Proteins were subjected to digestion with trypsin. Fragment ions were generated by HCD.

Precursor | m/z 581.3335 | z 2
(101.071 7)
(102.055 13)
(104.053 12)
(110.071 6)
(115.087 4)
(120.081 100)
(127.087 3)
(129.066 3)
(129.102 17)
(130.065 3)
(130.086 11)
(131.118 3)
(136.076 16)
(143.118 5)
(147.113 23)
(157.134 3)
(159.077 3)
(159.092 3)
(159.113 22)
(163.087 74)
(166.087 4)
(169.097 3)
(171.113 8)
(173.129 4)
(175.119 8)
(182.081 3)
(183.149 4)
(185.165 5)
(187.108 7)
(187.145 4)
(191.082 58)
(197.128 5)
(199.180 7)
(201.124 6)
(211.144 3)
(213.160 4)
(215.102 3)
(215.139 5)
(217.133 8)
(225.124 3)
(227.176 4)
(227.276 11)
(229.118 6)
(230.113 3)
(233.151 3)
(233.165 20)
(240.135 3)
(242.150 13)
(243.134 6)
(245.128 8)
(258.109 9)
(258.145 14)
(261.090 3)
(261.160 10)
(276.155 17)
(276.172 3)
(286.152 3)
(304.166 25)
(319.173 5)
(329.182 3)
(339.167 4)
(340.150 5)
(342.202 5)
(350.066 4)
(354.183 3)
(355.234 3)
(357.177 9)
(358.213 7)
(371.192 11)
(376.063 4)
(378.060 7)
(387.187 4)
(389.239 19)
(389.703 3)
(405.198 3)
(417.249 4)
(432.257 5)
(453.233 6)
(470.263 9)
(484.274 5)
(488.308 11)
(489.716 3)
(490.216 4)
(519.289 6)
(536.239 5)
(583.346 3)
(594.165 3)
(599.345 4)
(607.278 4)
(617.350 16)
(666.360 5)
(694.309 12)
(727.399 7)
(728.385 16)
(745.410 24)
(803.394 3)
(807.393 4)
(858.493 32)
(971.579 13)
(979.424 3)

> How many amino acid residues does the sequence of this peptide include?
It contains 9 residues.

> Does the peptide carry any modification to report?
Yes, as follows: carbamylation on the N-terminus.

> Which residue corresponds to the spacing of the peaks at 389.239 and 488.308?
For a gap of 99.069, the match is valine (V), with residue mass 99.068.

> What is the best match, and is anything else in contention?
  (carb)-FLLQEVLEK, probability 90%

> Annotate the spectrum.
120.081 (immonium F) | 163.087 (a1) | 191.082 (b1) | 858.493 (y7) | 304.166 (b2) | 745.410 (y6) | 147.113 (y1) | 389.239 (y3) | 276.155 (y2) | 129.102 (y1-H2O) | 728.385 (y6-NH3) | 617.350 (y5) | 258.145 (y2-H2O) | 102.055 (immonium E) | 242.150 (int(LQ)) | 971.579 (y8) | 130.086 (y1-NH3) | 488.308 (y4) | 371.192 (int(LQE)) | 470.263 (int(LQEV)) | 357.177 (int(QEV)) | 258.109 (int(QE)) | 199.180 (int(LL-CO)) | 101.071 (immonium Q) | 727.399 (y6-H2O) | 201.124 (int(EV-CO)) | 229.118 (int(EV)) | 243.134 (int(LE)) | 342.202 (int(EVL)) | 215.139 (int(LE-CO)) | 484.274 (int(LLQE)) | 185.165 (int(VL-CO)) | 227.176 (int(LL)) | 599.345 (y5-H2O) | 213.160 (int(VL)) | 339.167 (int(QEV-H2O)) | 417.249 (b3) | 355.234 (int(LLQ)) | 276.172 (a2) | 286.152 (b2-H2O) | 225.124 (int(LE-H2O)) | 230.113 (int(QE-CO))

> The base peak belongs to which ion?
The ion at m/z 120.081 is immonium F, corresponding to the immonium ion of phenylalanine.

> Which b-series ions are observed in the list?
b1, b2 and b3.

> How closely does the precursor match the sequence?
Against the calculated m/z of 581.3293, the error is +7.2 ppm.